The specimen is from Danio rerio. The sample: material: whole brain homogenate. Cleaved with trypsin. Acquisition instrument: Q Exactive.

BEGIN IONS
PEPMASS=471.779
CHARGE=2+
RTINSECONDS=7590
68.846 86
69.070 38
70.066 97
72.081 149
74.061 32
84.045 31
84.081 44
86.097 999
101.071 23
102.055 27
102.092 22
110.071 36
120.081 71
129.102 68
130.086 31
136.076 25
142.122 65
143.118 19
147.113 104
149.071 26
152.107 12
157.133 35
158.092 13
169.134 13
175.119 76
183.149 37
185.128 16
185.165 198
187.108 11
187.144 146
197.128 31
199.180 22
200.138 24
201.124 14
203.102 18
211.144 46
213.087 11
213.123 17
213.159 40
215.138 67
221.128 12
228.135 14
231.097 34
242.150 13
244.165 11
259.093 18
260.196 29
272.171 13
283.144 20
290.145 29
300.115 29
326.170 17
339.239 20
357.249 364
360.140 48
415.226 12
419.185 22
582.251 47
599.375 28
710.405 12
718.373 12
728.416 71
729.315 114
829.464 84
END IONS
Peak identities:
- 147.113: y1 +K
- 260.196: y2 +L
- 357.249: y3 +P
- 599.375: y5 +EI
- 728.416: y6 +E
- 829.464: y7 +T
- 215.138: b2 +IT
- 129.102: y1-H2O
- 130.086: y1-NH3
- 339.239: y3-H2O
- 710.405: y6-H2O
- 197.128: b2-H2O
- 326.170: b3-H2O
- 187.144: a2
- 183.149: int(IP-CO)
- 203.102: int(TE-CO)
- 211.144: int(IP)
- 213.087: int(TE-H2O)
- 231.097: int(TE)
- 259.093: int(EE)
- 360.140: int(TEE)
- 70.066: imm P
- 74.061: imm T
- 84.045: imm E-H2O
- 84.081: imm K-NH3
- 86.097: imm L/I
- 102.055: imm E
Assignment: ITEEIPLK (high)
Mods: none; Theoretical neutral mass: 941.5433 Da; Explained intensity: 64%; Backbone bonds with an ion: 6 of 7; Protein: Insulin-like growth factor 2 mRNA-binding protein 3 (igf2bp3, Q9PW80); Residues: 272-279; Measured neutral mass: 941.543 Da; Residues the ladder does not order: E4-I5